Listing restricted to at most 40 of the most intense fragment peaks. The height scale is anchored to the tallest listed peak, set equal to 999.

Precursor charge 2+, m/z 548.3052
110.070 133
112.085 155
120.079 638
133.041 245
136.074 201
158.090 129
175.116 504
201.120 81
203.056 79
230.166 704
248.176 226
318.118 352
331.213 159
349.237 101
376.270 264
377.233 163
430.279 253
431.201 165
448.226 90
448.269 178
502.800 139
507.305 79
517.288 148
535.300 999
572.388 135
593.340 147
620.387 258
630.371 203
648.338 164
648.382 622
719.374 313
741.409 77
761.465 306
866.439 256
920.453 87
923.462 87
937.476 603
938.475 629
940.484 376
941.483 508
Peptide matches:
- [TMT6plex]-FASILC[Carbamidomethyl]R: very strong
PTMs: a TMT 6/10/11-plex tag on the N-terminus and carbamidomethylation on C6
Precursor error: -13.8 ppm
Intensity explained: 60%
Bond coverage: 6 of 6
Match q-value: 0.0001
Protein's organism: Mus musculus
Precursor neutral mass: 1094.596 Da
What each peak is: Imm-R-NH3 at 112.085; Imm-F at 120.079; Imm-C(cam) at 133.041; y1-NH3 at 158.090; y1 at 175.116; int. SI at 201.120; whole tag at 230.166; y2-NH3 at 318.118; a1 at 349.237; b1 at 377.233; y3-NH3 at 431.201; y3 at 448.226; b2 at 448.269; a3 at 507.305; b3-H2O at 517.288; b3 at 535.300; a4 at 620.387; b4-H2O at 630.371; y5 at 648.338; b4 at 648.382; y6 at 719.374; b5 at 761.465

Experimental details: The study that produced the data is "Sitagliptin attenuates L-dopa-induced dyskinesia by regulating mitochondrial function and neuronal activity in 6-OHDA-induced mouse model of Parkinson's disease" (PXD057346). Organism of origin: Mus musculus. Sample conditions: run type: fraction series; material: striatum; mixed conditions: vehicle + L-dopa and sitagliptin + L-dopa; fraction: fraction 01. The protease used was trypsin. Acquisition details: instrument Orbitrap Exploris 240, fragmentation HCD.